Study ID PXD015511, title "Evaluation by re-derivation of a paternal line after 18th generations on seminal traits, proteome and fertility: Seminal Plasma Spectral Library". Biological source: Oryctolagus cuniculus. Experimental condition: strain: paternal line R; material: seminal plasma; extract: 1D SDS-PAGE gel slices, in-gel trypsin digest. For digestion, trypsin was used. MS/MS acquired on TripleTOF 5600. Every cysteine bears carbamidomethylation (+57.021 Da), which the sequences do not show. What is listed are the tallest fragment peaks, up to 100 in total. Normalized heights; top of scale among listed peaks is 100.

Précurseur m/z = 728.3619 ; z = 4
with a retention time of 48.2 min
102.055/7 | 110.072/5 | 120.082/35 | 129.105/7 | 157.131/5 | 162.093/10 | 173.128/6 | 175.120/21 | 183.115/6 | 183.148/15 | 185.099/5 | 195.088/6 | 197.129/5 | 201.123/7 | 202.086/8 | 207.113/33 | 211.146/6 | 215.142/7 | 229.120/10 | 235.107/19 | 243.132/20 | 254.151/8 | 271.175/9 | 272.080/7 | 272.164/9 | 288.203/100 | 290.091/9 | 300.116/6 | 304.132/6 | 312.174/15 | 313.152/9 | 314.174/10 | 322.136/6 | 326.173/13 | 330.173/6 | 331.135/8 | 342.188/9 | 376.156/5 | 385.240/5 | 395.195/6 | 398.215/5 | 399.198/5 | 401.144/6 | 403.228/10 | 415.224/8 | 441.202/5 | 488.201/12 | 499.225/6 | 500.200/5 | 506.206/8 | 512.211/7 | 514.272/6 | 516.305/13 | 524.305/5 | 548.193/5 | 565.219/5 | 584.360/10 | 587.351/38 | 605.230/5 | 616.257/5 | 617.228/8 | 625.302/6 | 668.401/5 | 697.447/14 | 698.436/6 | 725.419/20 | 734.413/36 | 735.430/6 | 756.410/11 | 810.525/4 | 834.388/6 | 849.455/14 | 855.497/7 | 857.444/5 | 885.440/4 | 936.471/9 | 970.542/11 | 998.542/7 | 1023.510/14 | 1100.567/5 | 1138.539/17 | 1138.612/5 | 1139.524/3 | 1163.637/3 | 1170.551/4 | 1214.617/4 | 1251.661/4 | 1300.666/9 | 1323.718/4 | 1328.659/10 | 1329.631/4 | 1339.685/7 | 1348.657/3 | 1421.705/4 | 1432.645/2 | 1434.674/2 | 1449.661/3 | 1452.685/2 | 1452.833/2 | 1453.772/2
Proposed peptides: {"SFSNECLGTTRPVIPIDSSDFALDIR": "99%"}
Modifications: only the fixed ones; Intensity explained: 44%; Bonds covered: 15 of 25; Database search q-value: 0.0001; Measured neutral mass: 2909.418 Da; Order not fixed by the main ion series: S1-F2, N4-E5, C6-V13, P15-I16
Fragment matches: 288.20 = y2; 587.35 = y5; 734.41 = y6; 120.08 = immonium F; 207.11 = a2; 175.12 = y1; 235.11 = b2; 1138.54 = y10; 849.46 = y7; 1023.51 = y9; 516.31 = y4; 403.23 = y3; 271.18 = y2-NH3; 936.47 = y8; 102.06 = immonium E; 304.13 = b3-H2O; 322.14 = b3; 197.13 = internal-PV; 548.19 = b5-NH3; 565.22 = b5; 1329.63 = y24-H2O++; 1348.66 = y12; 1449.66 = b13; 1432.65 = b13-NH3